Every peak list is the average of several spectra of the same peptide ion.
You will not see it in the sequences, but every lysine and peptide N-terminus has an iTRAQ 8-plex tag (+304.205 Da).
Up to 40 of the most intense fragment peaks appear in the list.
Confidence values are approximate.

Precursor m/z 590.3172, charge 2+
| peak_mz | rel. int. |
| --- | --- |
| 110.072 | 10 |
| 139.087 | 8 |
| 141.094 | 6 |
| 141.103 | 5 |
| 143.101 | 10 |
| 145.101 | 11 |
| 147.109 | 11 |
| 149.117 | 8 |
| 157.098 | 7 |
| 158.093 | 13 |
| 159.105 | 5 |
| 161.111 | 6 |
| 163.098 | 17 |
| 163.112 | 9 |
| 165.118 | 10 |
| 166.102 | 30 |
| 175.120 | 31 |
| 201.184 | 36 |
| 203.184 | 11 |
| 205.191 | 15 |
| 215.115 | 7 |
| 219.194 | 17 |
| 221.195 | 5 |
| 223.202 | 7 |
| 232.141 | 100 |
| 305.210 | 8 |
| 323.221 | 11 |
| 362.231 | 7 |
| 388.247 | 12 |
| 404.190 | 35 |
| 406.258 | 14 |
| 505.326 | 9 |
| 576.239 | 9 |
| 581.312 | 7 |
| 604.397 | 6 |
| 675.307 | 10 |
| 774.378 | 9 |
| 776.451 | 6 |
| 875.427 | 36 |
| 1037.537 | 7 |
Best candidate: TVVGDGN[Deamidated]GR 99%
Formula: C41[13C]7H82N15[15N]O18 | Calculated monoisotopic mass: 1178.6198 Da | Intensity explained: 47% | Bond coverage: 6 of 8 | Source protein: Small ribosomal subunit protein uS5 (rpsE, P0A7W1) | Residues: 37-45 | Species: Escherichia coli
Peak annotations: y2 at 232.141; y4 at 404.190; y1 at 175.120; b1 at 406.258; y1-NH3 at 158.093; y7 at 675.307; y6 at 576.239; y8 at 774.378; b2 at 505.326; cleaved tag at 305.210; precursor-H2O²⁺ at 581.312; y2-NH3 at 215.115; int VG at 157.098; b3 at 604.397; b5 at 776.451

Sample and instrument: Taxon: Escherichia coli. Method used for fragmentation: HCD.